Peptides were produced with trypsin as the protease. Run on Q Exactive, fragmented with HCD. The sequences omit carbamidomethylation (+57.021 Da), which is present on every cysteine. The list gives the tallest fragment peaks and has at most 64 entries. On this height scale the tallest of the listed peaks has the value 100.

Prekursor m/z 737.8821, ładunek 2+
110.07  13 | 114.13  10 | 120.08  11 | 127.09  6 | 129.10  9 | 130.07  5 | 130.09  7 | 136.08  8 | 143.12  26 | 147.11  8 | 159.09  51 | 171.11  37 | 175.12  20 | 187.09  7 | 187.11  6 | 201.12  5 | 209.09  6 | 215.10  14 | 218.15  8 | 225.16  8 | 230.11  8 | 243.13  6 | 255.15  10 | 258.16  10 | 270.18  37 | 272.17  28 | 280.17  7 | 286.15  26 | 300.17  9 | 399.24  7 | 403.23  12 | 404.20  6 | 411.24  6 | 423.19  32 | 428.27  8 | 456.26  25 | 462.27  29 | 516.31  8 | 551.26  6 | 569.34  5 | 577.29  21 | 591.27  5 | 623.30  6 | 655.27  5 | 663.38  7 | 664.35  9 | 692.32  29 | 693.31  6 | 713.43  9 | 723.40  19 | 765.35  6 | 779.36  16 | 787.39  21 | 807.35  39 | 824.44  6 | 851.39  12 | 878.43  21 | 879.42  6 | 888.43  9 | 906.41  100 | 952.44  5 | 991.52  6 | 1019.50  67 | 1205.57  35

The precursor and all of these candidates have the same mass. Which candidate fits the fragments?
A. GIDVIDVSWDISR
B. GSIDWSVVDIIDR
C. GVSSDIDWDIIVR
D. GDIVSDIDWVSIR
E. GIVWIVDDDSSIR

E
Matches (b and y ions) = 2 for A, 3 for B, 1 for C, 1 for D and 12 for E.

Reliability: 99%
Matched peaks:
a2	143.12
immonium W	159.09
b2	171.11
y1	175.12
internal VD-CO	187.11
internal SI	201.12
internal VD	215.10
internal VW-CO	258.16
b3	270.18
internal WI-CO	272.17
internal VW	286.15
internal WI	300.17
internal IVW	399.24
a4	428.27
b4	456.26
y4	462.27
b5	569.34
y5	577.29
y6	692.32
y7	807.35
y8	906.41
y9	1019.50
y10	1205.57